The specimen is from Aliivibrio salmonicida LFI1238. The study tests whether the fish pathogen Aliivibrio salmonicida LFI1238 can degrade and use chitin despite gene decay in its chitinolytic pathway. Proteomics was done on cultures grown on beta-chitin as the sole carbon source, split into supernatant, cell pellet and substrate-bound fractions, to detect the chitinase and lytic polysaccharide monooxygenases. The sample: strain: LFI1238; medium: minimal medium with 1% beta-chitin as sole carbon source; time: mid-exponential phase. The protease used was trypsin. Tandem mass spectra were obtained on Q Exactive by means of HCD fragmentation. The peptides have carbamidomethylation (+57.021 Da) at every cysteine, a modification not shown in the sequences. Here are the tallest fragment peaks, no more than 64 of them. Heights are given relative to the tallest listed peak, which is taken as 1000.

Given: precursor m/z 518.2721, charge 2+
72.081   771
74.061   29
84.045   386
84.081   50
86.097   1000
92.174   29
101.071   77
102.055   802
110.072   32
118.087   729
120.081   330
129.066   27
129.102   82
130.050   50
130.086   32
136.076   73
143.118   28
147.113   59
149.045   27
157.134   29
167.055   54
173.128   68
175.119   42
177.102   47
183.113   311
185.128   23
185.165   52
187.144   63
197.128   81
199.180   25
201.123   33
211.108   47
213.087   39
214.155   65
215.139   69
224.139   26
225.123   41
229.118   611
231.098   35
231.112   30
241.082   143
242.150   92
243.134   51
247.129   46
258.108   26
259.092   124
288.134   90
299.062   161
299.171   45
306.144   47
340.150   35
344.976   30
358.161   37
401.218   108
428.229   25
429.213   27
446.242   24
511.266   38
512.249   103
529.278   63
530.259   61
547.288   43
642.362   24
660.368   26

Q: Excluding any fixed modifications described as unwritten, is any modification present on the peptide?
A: No, there is none to report.

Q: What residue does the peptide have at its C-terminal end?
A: V, valine.

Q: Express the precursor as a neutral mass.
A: 1034.530 Da, where the mass equals 2 times (m/z − 1.00728).

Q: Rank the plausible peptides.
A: QLGFTIEEV
P(correct): 0.99

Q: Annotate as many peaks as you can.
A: 72.081: immonium V; 74.061: immonium T; 84.045: immonium E-H2O; 86.097: immonium L/I; 101.071: a1; 102.055: immonium E; 118.087: y1; 120.081: immonium F; 187.144: internal-TI-CO; 197.128: internal-TI-H2O; 214.155: a2; 215.139: internal-TI; 224.139: b2-H2O; 225.123: b2-NH3; 229.118: y2-H2O; 231.098: internal-EE-CO; 241.082: internal-EE-H2O; 242.150: b2; 243.134: internal-IE; 247.129: y2; 259.092: internal-EE; 288.134: internal-GFT-H2O; 299.171: b3; 306.144: internal-GFT; 358.161: y3-H2O; 428.229: b4-H2O; 429.213: b4-NH3; 446.242: b4; 529.278: b5-H2O; 530.259: b5-NH3; 547.288: b5; 642.362: b6-H2O; 660.368: b6

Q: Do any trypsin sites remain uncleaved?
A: The peptide contains none.

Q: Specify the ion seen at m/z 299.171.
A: m/z 299.171 corresponds to b3, i.e. the first 3 residues (QLG), charge 1+.